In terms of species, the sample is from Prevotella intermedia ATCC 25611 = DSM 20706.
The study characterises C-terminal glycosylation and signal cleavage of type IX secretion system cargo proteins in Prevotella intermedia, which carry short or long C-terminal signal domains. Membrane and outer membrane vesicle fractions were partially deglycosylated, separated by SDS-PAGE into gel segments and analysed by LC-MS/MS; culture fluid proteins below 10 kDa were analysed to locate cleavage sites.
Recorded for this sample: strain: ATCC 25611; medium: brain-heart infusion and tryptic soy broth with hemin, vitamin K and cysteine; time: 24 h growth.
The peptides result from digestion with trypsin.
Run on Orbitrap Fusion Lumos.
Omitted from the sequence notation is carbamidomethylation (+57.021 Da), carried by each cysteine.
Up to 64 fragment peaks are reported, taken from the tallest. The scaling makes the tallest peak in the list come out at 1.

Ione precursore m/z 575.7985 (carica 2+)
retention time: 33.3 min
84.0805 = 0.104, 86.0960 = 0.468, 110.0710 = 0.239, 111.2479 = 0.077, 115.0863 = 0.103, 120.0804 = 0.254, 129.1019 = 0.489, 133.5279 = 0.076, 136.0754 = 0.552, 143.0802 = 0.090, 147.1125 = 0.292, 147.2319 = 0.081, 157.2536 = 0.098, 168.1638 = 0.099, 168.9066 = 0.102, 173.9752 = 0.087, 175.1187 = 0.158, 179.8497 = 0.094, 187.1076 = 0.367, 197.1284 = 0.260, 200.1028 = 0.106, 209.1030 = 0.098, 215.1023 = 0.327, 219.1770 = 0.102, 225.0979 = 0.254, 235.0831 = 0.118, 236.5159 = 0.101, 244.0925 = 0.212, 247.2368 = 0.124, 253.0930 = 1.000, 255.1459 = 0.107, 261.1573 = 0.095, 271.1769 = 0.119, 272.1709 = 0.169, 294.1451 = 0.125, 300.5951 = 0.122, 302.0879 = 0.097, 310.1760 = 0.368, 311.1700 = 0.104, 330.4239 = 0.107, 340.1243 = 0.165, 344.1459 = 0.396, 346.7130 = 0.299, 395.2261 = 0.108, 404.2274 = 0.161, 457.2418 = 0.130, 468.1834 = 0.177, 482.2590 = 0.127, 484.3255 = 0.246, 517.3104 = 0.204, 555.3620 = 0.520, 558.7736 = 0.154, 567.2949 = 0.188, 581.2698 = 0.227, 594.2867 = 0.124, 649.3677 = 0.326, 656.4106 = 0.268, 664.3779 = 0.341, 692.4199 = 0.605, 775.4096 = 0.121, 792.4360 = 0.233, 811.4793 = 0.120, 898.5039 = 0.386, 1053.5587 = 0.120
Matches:
  DHSGAILFYK [0.99]
Chemical formula: C54H79N13O15
Calculated monoisotopic mass: 1149.5819 Da
Cleavages seen: 7 of 9
Precursor neutral mass: 1149.582 Da
Order not shown by the fragments: D1-H2, G4-A5
Ion assignments: y1 at 147.1125, y2 at 310.1760, y3 at 457.2418, y7 at 811.4793, y8 at 898.5039, b2 at 253.0930, b3 at 340.1243, b5 at 468.1834, b6 at 581.2698, y1-H2O at 129.1019, b2-H2O at 235.0831, a2 at 225.0979, imm(K-NH3) at 84.0805, imm(L/I) at 86.0960, imm(H) at 110.0710, imm(F) at 120.0804, imm(Y) at 136.0754
Another precursor seems to contribute: ENIQFITQR (2+, m/z 574.81): y1 at 175.1187, b2 at 244.0925, y3 at 404.2274, y4 at 517.3104, y5 at 664.3779, y6 at 792.4360